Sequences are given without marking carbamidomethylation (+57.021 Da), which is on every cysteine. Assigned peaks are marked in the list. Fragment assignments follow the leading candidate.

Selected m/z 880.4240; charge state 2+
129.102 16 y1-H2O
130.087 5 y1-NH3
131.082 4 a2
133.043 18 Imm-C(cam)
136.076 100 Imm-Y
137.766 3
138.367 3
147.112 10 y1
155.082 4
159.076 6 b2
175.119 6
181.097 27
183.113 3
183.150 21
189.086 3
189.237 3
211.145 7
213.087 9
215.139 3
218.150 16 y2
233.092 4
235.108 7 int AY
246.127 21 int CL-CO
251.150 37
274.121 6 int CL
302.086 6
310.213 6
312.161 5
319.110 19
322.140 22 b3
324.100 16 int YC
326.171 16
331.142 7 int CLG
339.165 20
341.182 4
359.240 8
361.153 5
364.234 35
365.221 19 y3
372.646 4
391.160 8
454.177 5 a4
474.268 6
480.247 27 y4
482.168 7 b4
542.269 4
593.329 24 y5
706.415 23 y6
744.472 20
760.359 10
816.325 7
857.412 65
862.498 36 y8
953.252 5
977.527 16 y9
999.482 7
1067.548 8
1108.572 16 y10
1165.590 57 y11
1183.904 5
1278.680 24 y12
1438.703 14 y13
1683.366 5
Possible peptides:
  SAYCLGMDGVILDFAK (0.99)
PTMs: only the fixed ones | Elemental formula: C78H122N18O24S2 | Precursor mass error: +0.8 ppm | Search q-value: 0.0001 | Measured neutral mass: 1758.833 Da

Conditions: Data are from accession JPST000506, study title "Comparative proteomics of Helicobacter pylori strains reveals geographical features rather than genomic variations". Digestion enzyme: trypsin.